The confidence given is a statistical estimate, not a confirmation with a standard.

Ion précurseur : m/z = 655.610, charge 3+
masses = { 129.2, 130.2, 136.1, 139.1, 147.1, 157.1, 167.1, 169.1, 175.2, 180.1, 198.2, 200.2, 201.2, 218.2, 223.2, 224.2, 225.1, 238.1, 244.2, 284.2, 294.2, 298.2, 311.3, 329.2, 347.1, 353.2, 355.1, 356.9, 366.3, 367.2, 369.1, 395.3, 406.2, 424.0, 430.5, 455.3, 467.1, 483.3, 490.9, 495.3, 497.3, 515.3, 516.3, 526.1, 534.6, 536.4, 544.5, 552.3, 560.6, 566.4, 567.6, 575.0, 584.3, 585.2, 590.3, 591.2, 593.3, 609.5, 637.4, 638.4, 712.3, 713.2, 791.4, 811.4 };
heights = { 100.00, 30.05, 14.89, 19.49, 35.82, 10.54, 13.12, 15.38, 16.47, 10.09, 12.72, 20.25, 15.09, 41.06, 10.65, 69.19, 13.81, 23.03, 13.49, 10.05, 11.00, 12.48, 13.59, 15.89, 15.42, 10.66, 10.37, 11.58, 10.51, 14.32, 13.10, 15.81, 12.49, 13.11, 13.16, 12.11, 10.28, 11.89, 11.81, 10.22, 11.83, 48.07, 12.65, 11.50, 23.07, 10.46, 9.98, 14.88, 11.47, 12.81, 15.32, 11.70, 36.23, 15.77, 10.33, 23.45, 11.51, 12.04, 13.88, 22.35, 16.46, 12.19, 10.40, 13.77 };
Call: S[Phospho]PGEAKS[Phospho]PAAVKS[Phospho]PAEAK
Certainty: 99%
Modifications: phosphorylation on S1, phosphorylation on S7 and phosphorylation on S13
Molecular formula: C74H128N21O35P3
Monoisotopic mass: 1963.8095 Da
Matched intensity: 44%
Source protein: Neurofilament heavy polypeptide (Nefh, P19246)
Measured neutral mass: 1963.808 Da
Order taken from the database: S1-S7, P8-A9, A10-S13, P14-A15
Fragment ions: y1-H2O at 129.2; b3-H3PO4 at 224.2; y5 at 515.3; y2 at 218.2; y6-H3PO4 at 584.3; y1 at 147.1; y2-H2O at 200.2; y7-H3PO4 at 712.3; y6-H3PO4 iso1 at 585.2; y3 at 347.1; b6-H3PO4 at 552.3; y8-H3PO4 at 811.4; b2-H3PO4 at 167.1; y5 iso1 at 516.3; y9(2+) at 490.9; y11(2+) at 575.0; b12-H3PO4(2+) at 593.3; b4-H3PO4 at 353.2

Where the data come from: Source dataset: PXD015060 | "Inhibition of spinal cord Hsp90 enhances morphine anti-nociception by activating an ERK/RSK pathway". The sample analysed here came from Mus musculus. The sample: material: spinal cord lysate; extract: SDS-PAGE gel slice, in-gel trypsin digest. The experiment used Orbitrap Fusion Lumos as its mass spectrometer. Fragments were measured at unit resolution, so match them within 0.5 m/z.